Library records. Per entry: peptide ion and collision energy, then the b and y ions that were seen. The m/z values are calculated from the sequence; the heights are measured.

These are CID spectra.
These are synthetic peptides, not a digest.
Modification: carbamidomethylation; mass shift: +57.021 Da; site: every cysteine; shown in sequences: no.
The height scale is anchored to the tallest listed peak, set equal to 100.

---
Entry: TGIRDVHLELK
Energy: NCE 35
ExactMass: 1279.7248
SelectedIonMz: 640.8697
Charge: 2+
mass: [260.197, 272.160, 389.239, 390.212, 428.262, 446.754, 502.324, 505.293, 511.275, 543.289, 561.835, 567.817, 590.346, 738.451, 779.416, 853.478, 892.500, 1021.543, 1134.627]
intensity: [12, 1, 5, 15, 2, 12, 12, 1, 100, 23, 2, 35, 2, 8, 19, 3, 17, 38, 8]
label: ["y2", "b3", "y3", "b7^2", "b4", "b8^2", "y4", "y8^2", "b9^2", "b5", "y9^2", "b10^2", "y10^2", "y6", "b7", "y7", "b8", "b9", "b10"]

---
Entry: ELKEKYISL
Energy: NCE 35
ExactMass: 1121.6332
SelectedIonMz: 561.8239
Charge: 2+
mass: [219.134, 440.761, 496.277, 497.303, 623.376, 752.419, 880.514, 904.514]
intensity: [45, 36, 27, 100, 18, 36, 18, 18]
label: ["y2", "y7^2", "b8^2", "y8^2", "y5", "y6", "y7", "b7"]

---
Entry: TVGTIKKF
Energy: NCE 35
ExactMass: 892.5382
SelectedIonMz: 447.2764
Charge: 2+
mass: [166.086, 201.123, 258.145, 268.184, 294.181, 347.218, 359.193, 364.737, 396.753, 422.276, 472.277, 535.360, 600.372, 636.408, 693.429, 728.466]
intensity: [13, 25, 2, 2, 9, 29, 3, 16, 12, 4, 3, 7, 3, 4, 100, 18]
label: ["y1", "b2", "b3", "y4^2", "y2", "y6^2", "b4", "b7^2", "y7^2", "y3", "b5", "y4", "b6", "y5", "y6", "b7"]

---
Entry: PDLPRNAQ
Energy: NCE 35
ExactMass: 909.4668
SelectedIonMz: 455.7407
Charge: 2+
mass: [147.076, 213.087, 218.114, 326.171, 349.701, 382.706, 407.214, 423.224, 488.258, 579.325, 585.310, 693.368, 698.394, 764.405, 813.421]
intensity: [11, 57, 2, 38, 11, 14, 5, 12, 3, 2, 100, 3, 34, 40, 12]
label: ["y1", "b2", "y2", "b3", "y6^2", "b7^2", "y7^2", "b4", "y4", "b5", "y5", "b6", "y6", "b7", "y7"]

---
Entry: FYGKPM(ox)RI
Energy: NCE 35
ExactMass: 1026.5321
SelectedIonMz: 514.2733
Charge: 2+
mass: [248.631, 266.649, 288.203, 311.139, 330.697, 359.207, 368.160, 435.238, 440.739, 448.726, 496.255, 532.291, 660.386, 717.408, 880.471]
intensity: [1, 2, 2, 13, 3, 29, 9, 3, 29, 11, 29, 100, 3, 48, 1]
label: ["b4^2", "y4^2", "y2", "b2", "y5^2", "y6^2", "b3", "y3", "y7^2", "b7^2", "b4", "y4", "y5", "y6", "y7"]

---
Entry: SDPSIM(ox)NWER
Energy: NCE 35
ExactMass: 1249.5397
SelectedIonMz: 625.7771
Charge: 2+
mass: [500.235, 524.748, 604.284, 647.271, 751.319, 864.403, 951.435, 1048.488]
intensity: [2, 100, 2, 1, 6, 2, 1, 3]
label: ["b5", "y8^2", "y4", "b6", "y5", "y6", "y7", "y8"]

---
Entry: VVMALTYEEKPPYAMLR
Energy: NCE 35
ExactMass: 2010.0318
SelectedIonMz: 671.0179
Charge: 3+
mass: [199.144, 330.185, 401.222, 424.228, 488.276, 514.306, 552.797, 582.802, 615.353, 617.318, 631.328, 698.850, 749.374, 750.397, 796.905, 805.916, 841.435, 847.449, 907.459, 956.489, 1036.502, 1164.597]
intensity: [2, 1, 2, 11, 2, 3, 2, 1, 2, 4, 1, 8, 16, 5, 1, 15, 17, 5, 100, 3, 2, 3]
label: ["b2", "b3", "b4", "y7^2", "y8^2", "b5", "y9^2", "b10^2", "b6", "y10^2", "b11^2", "y11^2", "y12^2", "y6", "b14^2", "y13^2", "y14^2", "y7", "b8", "y16^2", "b9", "b10"]

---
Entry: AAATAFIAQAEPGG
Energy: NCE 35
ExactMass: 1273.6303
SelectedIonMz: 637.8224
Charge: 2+
mass: [230.114, 315.166, 359.156, 386.203, 430.193, 533.272, 558.252, 629.289, 646.356, 717.393, 742.373, 845.452, 889.441, 916.489, 960.479, 1045.531, 1061.526]
intensity: [42, 3, 10, 5, 6, 25, 40, 73, 14, 29, 27, 17, 10, 15, 4, 100, 5]
label: ["y3", "b4", "y4", "b5", "y5", "b6", "y6", "y7", "b7", "b8", "y8", "b9", "y9", "b10", "y10", "b11", "y11"]